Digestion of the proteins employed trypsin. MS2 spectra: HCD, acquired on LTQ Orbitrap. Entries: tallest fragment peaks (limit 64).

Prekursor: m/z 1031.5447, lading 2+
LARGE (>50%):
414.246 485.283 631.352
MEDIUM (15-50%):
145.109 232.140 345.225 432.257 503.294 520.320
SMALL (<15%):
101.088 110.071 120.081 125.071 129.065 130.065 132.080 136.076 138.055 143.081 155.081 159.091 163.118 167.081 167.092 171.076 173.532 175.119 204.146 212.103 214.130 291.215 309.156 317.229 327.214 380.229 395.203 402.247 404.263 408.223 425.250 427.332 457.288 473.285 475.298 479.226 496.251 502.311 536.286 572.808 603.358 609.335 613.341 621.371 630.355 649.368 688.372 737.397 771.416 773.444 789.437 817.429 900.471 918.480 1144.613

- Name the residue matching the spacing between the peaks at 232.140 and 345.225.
  Observed 113.085, residue mass 113.084, matched to leucine or isoleucine (L/I).

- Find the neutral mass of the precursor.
  A neutral mass of 2061.075 Da follows from (m/z − 1.00728) × 2.

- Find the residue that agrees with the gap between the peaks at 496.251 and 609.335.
  Taking the difference yields 113.084, in agreement with leucine or isoleucine (L/I), residue mass 113.084.

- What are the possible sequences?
  (+144.10)-SLSAQWTPPNVQLTGYR [99%]

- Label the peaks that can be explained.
  136.076 = imm Y, 145.109 = tag ion, 159.091 = imm W, 175.119 = y1, 204.146 = a1, 212.103 = int(PN), 232.140 = b1, 309.156 = int(PPN), 317.229 = a2, 327.214 = b2-18, 345.225 = b2, 395.203 = y3, 404.263 = a3, 408.223 = int(PPNV), 414.246 = b3-18, 432.257 = b3, 475.298 = a4, 479.226 = y4-17, 485.283 = b4-18, 496.251 = y4, 503.294 = b4, 572.808 = y10^2+, 603.358 = a5, 609.335 = y5, 613.341 = b5-18, 631.352 = b5, 649.368 = int(PPNVQL), 737.397 = y6, 789.437 = a6, 817.429 = b6, 900.471 = b7-18, 918.480 = b7, 1144.613 = y10

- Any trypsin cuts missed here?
  There are none.

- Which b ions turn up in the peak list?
  b1, b2, b3, b4, b5, b6 and b7.

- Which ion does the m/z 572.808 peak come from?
  Ion: y10^2+. m/z: 572.808. Corresponds to the last 10 residues (PPNVQLTGYR), charge 2+.

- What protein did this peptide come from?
  Fibronectin (FN1, P02751), residues 1828 to 1844.